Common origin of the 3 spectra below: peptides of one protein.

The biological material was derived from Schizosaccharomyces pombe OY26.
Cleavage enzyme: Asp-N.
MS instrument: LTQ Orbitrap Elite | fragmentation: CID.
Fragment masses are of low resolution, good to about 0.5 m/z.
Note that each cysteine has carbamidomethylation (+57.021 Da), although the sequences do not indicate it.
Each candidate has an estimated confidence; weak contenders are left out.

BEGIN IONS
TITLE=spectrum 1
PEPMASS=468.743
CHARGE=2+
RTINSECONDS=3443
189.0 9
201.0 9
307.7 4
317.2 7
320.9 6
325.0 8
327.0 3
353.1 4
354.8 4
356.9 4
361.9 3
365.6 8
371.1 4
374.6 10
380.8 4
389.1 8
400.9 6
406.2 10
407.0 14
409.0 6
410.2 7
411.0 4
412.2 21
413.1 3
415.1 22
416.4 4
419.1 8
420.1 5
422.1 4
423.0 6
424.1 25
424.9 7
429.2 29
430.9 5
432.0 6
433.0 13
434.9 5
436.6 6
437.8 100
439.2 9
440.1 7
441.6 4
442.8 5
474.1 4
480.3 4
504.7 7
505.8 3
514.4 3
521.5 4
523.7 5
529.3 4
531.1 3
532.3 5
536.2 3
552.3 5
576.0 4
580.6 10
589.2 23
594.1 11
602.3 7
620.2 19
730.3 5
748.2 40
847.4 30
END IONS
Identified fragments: 189.0 is y2 | 317.2 is y3 | 594.1 is y5 | 412.2 is y7^2+ | 620.2 is b5 | 748.2 is b6 | 374.6 is b6^2+ | 847.4 is b7 | 424.1 is b7^2+ | 325.0 is b3-18 | 439.2 is b4-18 | 602.3 is b5-18 | 730.3 is b6-18
Leading candidate: [Acetyl]-ATQNYKVA [firm]

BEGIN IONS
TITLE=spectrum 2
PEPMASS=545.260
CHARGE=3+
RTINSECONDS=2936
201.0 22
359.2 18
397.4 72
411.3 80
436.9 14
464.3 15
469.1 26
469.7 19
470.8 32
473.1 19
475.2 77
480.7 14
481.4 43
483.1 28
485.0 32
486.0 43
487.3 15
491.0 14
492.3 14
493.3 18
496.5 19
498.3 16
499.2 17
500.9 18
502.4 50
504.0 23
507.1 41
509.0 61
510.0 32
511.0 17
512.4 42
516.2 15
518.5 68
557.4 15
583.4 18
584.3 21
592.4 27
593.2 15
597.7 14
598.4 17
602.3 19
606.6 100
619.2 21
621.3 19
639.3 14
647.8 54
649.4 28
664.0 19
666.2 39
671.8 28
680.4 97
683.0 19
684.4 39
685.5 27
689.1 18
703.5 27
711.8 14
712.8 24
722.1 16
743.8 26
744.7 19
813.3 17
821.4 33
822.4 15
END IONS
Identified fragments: 666.2 is y5 | 813.3 is y6 | 703.5 is y11^2+ | 507.1 is y12^3+ | 498.3 is b4 | 684.4 is b6 | 821.4 is b7 | 411.3 is b7^2+ | 485.0 is b8^2+ | 606.6 is b10^2+ | 743.8 is b12^2+ | 822.4 is b7 isotope
Leading candidate: DIIRGEHFNEM[Oxidation]KE [firm]

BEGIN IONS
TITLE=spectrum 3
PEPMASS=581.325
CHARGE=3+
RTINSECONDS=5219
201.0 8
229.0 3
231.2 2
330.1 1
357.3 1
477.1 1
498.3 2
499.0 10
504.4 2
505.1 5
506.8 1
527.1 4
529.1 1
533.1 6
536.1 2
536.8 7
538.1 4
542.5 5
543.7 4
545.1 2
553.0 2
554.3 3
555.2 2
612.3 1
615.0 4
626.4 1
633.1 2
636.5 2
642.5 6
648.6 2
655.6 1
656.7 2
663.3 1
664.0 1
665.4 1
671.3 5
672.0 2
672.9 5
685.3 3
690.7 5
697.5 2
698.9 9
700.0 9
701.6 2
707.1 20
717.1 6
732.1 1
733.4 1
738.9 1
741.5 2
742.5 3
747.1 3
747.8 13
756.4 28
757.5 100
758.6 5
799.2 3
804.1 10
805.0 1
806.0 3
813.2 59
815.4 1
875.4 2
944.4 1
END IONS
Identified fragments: 615.0 is y10^2+ | 671.3 is y11^2+ | 707.1 is y12^2+ | 757.5 is y13^2+ | 229.0 is b2 | 756.4 is b13^2+ | 813.2 is b14^2+ | 804.1 is b14-18^2+ | 499.0 is b13-18^3+ or b13-17^3+ | 747.8 is b13-18^2+ or b13-17^2+
Leading candidate: DLTALVHERHPELLV [firm]

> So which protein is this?
Adenosylhomocysteinase (pi047, O13639).

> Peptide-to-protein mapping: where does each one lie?
ATQNYKVA (2-9), DLTALVHERHPELLV (135-149), DIIRGEHFNEMKE (281-293).

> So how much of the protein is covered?
36 of 433 residues covered (8%).